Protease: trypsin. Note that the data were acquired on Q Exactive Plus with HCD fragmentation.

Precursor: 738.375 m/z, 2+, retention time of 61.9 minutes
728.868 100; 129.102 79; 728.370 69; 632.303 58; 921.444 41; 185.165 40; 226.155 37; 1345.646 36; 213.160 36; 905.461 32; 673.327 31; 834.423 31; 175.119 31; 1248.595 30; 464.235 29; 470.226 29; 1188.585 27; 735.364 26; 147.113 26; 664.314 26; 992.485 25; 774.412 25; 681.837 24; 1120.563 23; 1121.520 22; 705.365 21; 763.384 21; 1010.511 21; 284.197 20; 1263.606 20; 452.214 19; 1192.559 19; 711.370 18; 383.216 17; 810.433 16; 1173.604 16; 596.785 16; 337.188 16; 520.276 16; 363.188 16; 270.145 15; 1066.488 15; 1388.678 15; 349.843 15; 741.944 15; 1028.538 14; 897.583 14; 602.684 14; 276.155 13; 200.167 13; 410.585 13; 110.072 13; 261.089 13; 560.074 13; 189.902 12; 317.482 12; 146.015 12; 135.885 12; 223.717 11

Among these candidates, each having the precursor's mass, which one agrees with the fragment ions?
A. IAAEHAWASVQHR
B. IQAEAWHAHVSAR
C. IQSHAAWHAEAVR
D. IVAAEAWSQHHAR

It's D: IVAAEAWSQHHAR. Matched b and y fragment ions: 2 for A, 2 for B, 3 for C and 14 for D.

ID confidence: 99%
Marked peaks:
m/z 175.12: y1
m/z 383.22: y3
m/z 520.28: y4
m/z 735.36: y6
m/z 921.44: y7
m/z 992.49: y8
m/z 1121.52: y9
m/z 1192.56: y10
m/z 596.79: y10²⁺
m/z 1263.61: y11
m/z 632.30: y11²⁺
m/z 681.84: y12²⁺
m/z 213.16: b2
m/z 284.20: b3
m/z 1345.65: y12-NH3
m/z 673.33: y12-NH3²⁺
m/z 185.17: a2
m/z 110.07: imm. H